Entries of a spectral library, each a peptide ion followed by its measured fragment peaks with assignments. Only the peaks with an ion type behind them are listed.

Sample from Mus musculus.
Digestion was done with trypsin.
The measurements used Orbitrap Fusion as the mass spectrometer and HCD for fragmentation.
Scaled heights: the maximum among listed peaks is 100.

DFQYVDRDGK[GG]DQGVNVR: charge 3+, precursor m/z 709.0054
101.071 [13%] imm Q
120.081 [10%] imm F
175.119 [9%] y1
235.107 [60%] a2
263.103 [13%] b2
388.229 [4%] y3
391.160 [12%] b3
544.320 [15%] y5
655.357 [5%] y6-NH3
672.379 [30%] y6
736.865 [28%] y12(2+)
786.398 [51%] y13(2+)
858.928 [5%] y14-H2O(2+)
859.422 [9%] y14-NH3(2+)
867.930 [100%] y14(2+)
922.960 [9%] y15-H2O(2+)
923.448 [41%] y15-NH3(2+)
931.959 [34%] y15(2+)
1086.565 [8%] y9
Estimated probability: 99%

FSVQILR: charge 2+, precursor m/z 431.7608
120.081 [100%] imm F
158.092 [2%] y1-NH3
159.112 [8%] internal-SV-CO
175.119 [22%] y1
187.107 [3%] internal-SV
199.181 [2%] internal-IL-CO
207.113 [26%] a2
214.154 [3%] internal-QI-CO
217.097 [8%] b2-H2O
227.176 [2%] internal-IL
228.134 [9%] internal-VQ
235.107 [13%] b2
242.150 [3%] internal-QI
271.177 [6%] y2-NH3
288.203 [8%] y2
315.165 [7%] internal-SVQ
341.218 [3%] internal-VQI
384.261 [4%] y3-NH3
401.286 [21%] y3
428.252 [3%] internal-SVQI
511.336 [5%] y4-H2O
512.319 [12%] y4-NH3
529.346 [55%] y4
611.392 [2%] y5-NH3
628.414 [54%] y5
697.441 [6%] y6-H2O
715.446 [76%] y6
Estimated probability: 99%